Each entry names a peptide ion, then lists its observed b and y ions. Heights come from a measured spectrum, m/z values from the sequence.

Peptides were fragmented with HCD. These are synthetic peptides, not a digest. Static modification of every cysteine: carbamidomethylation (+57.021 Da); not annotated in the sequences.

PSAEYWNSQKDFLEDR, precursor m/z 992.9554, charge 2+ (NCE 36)
679.341 (Intensität 100) y5, 385.172 (Intensität 85) b4, 1251.596 (Intensität 67) y10, 175.119 (Intensität 57) y1, 1137.553 (Intensität 51) y9, 256.129 (Intensität 44) b3
794.368 (Intensität 43) y6, 1437.676 (Intensität 40) y11, 290.146 (Intensität 39) y2, 185.092 (Intensität 36) b2, 922.463 (Intensität 34) y7, 419.188 (Intensität 14) y3
548.235 (Intensität 13) b5, 532.273 (Intensität 13) y4

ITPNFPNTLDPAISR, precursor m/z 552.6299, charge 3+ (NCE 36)
543.325 (Intensität 100) y5, 215.139 (Intensität 22) b2, 272.166 (Intensität 17) y5²⁺, 175.119 (Intensität 16) y1, 658.352 (Intensität 12) y6, 262.151 (Intensität 8) y2
446.272 (Intensität 7) y4, 375.235 (Intensität 5) y3, 721.375 (Intensität 5) y13²⁺, 1083.579 (Intensität 4) y10

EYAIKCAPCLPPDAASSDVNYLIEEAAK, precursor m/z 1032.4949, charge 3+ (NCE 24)
945.460 (Intensität 100) y18²⁺, 1206.565 (Intensität 30) b10, 836.397 (Intensität 16) b7, 1050.547 (Intensität 11) y9, 1438.706 (Intensität 9) y13, 1351.674 (Intensität 8) y12
1093.480 (Intensität 7) b9, 364.150 (Intensität 7) b3, 1002.002 (Intensität 6) y19²⁺, 1264.642 (Intensität 5) y11, 1149.615 (Intensität 5) y10, 1509.743 (Intensität 4) y14
477.234 (Intensität 4) b4, 1889.913 (Intensität 4) y18, 1130.544 (Intensität 4) y21²⁺, 829.389 (Intensität 4) b15²⁺, 293.113 (Intensität 4) b2, 660.356 (Intensität 3) y6
147.113 (Intensität 2) y1

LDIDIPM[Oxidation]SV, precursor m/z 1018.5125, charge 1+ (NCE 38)
449.206 (Intensität 100) y4, 229.118 (Intensität 76) b2, 352.154 (Intensität 39) y3, 457.229 (Intensität 35) b4, 342.202 (Intensität 15) b3, 205.118 (Intensität 9) y2
562.291 (Intensität 1) y5, 118.086 (Intensität 1) y1

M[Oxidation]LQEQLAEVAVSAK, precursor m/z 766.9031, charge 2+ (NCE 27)
774.436 (Intensität 100) y8, 1144.621 (Intensität 84) y11, 389.185 (Intensität 80) b3, 305.182 (Intensität 77) y3, 887.520 (Intensität 70) y9, 261.127 (Intensität 66) b2
1272.679 (Intensität 63) y12, 1015.578 (Intensität 55) y10, 475.287 (Intensität 48) y5, 703.398 (Intensität 44) y7, 518.228 (Intensität 32) b4, 574.356 (Intensität 28) y6
404.250 (Intensität 24) y4, 646.286 (Intensität 23) b5, 636.843 (Intensität 23) y12²⁺, 759.371 (Intensität 22) b6, 147.113 (Intensität 13) y1, 218.150 (Intensität 11) y2
1058.519 (Intensität 11) b9, 959.450 (Intensität 11) b8, 1129.556 (Intensität 9) b10, 830.408 (Intensität 9) b7, 1228.624 (Intensität 7) b11, 1385.763 (Intensität 5) y13
693.385 (Intensität 3) y13²⁺, 1315.656 (Intensität 1) b12, 572.814 (Intensität 1) y11²⁺

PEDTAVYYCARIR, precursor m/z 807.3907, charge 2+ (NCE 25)
636.830 (Intensität 100) y10²⁺, 694.343 (Intensität 44) y11²⁺, 175.119 (Intensität 15) y1, 514.214 (Intensität 13) b5, 1439.662 (Intensität 8) b12, 1001.499 (Intensität 8) y7
342.130 (Intensität 8) b3, 776.346 (Intensität 6) b7, 613.283 (Intensität 6) b6, 227.103 (Intensität 5) b2, 838.435 (Intensität 5) y6, 1100.567 (Intensität 4) y8
758.864 (Intensität 4) y12²⁺

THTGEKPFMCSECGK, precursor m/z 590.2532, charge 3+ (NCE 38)
239.114 (Intensität 100) b2, 364.165 (Intensität 37) y3, 1115.432 (Intensität 36) y9, 740.270 (Intensität 27) y6, 871.311 (Intensität 22) y7, 580.240 (Intensität 21) y5
204.134 (Intensität 17) y2, 147.113 (Intensität 14) y1, 1018.379 (Intensität 10) y8, 493.208 (Intensität 10) y4, 340.162 (Intensität 9) b3, 526.226 (Intensität 6) b5
622.267 (Intensität 6) y10²⁺, 558.220 (Intensität 5) y9²⁺, 765.823 (Intensität 5) y13²⁺, 397.183 (Intensität 3) b4, 654.321 (Intensität 2) b6, 715.299 (Intensität 2) y12²⁺
898.442 (Intensität 1) b8

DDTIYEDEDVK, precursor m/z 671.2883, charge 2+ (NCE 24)
897.384 (Intensität 100) y7, 332.109 (Intensität 38) b3, 734.320 (Intensität 23) y6, 1010.468 (Intensität 16) y8, 231.061 (Intensität 11) b2, 445.193 (Intensität 10) b4
1111.515 (Intensität 7) y9, 605.278 (Intensität 5) y5, 147.113 (Intensität 5) y1, 490.251 (Intensität 3) y4, 556.261 (Intensität 3) y9²⁺, 1195.464 (Intensität 3) b10
246.181 (Intensität 3) y2